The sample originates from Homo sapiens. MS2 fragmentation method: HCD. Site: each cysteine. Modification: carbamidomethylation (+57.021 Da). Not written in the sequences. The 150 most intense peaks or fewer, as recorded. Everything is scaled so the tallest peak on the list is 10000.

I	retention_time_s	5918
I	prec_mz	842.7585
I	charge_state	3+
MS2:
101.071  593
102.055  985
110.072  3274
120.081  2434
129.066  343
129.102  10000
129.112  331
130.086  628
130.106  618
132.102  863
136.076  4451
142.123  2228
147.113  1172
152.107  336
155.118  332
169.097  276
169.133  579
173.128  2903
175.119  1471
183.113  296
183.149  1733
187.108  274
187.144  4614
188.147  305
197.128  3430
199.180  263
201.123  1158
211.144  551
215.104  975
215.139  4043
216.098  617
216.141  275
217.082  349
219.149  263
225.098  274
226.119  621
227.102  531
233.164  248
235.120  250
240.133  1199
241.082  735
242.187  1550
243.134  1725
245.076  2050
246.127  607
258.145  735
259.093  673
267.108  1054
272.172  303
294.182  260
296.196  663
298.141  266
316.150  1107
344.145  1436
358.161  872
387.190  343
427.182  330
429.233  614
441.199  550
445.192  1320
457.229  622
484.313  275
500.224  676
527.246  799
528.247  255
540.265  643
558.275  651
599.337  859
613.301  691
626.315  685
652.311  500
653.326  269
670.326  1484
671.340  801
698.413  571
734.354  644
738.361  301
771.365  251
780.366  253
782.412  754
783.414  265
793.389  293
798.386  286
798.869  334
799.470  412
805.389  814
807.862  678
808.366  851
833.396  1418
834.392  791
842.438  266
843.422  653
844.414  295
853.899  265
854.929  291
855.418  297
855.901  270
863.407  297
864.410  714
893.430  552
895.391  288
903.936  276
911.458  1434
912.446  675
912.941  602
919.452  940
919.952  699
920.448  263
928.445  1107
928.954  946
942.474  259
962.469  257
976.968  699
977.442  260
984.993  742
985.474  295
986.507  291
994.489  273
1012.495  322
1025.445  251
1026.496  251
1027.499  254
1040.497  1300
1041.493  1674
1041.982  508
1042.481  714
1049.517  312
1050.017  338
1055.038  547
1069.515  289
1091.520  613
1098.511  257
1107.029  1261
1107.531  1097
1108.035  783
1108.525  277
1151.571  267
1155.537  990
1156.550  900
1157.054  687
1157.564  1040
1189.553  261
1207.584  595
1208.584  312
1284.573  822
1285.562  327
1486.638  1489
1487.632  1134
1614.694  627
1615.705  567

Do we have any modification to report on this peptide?
The answer is no.

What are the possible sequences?
ITVDELKLKSDEDEERVHEEL
Confidence in the match: almost certain, 99%
Other possibilities: n/a

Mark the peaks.
102.06 [Imm-E] | 110.07 [Imm-H] | 129.11 [Imm-R] | 132.10 [y1] | 187.14 [a2] | 188.15 [a2 13C] | 197.13 [b2-H2O] | 215.14 [b2] | 216.14 [b2 13C] | 243.13 [y2-H2O] | 296.20 [b3-H2O] | 298.14 [int(TVD-H2O)] | 316.15 [int(TVD)] | 344.15 [int(VDE)] | 358.16 [int(DEL)] | 429.23 [b4] | 445.19 [int(TVDE)] | 457.23 [int(VDEL)] | 484.31 [int(ELKL)] | 527.25 [y4] | 528.25 [y4 13C] | 540.27 [b5-H2O] | 558.28 [b5] | 626.32 [y5] | 738.36 [y18+++] | 782.41 [y6] | 783.41 [y6 13C] | 798.87 [y13-H2O++] | 807.86 [y13++] | 808.37 [y13++ 13C] | 855.90 [y14-NH3++] | 864.41 [y14++] | 911.46 [y7] | 919.45 [y15-H2O++] | 919.95 [y15-H2O++ 13C] | 920.45 [y15-H2O++ 13C2] | 928.45 [y15++] | 928.95 [y15++ 13C] | 942.47 [b16-NH3++] | 984.99 [y16++] | 1040.50 [y8] | 1041.49 [y8 13C] | 1049.52 [y17++] | 1050.02 [y17++ 13C] | 1098.51 [y18-NH3++] | 1107.03 [y18++] | 1107.53 [y18++ 13C] | 1108.04 [y18++ 13C2] | 1155.54 [y9] | 1156.55 [y9 13C] | 1189.55 [b20-NH3++] | 1284.57 [y10] | 1486.64 [y12] | 1487.63 [y12 13C]